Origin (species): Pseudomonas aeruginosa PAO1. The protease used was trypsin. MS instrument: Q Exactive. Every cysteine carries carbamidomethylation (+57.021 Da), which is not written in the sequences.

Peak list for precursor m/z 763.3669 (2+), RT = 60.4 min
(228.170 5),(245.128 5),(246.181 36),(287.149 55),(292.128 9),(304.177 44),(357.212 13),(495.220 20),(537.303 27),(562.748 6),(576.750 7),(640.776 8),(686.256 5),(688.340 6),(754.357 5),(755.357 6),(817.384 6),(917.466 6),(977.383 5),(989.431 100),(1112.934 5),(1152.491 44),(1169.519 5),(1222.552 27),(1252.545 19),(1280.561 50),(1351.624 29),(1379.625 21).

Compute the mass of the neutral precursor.
1524.719 Da, obtained as 2 × (m/z − 1.00728).

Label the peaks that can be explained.
228.170 -> y2-H2O; 246.181 -> y2; 287.149 -> b2-NH3; 292.128 -> int YQ; 304.177 -> b2; 357.212 -> y3-NH3; 495.220 -> b9 2+; 537.303 -> y4; 576.750 -> b10 2+; 640.776 -> b11 2+; 688.340 -> b6; 754.357 -> precursor-H2O 2+; 817.384 -> b7; 989.431 -> b9; 1152.491 -> b10; 1222.552 -> y11; 1280.561 -> b11; 1351.624 -> a12; 1379.625 -> b12

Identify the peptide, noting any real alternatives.
FRPGTEEGDYQVK, probability 0.99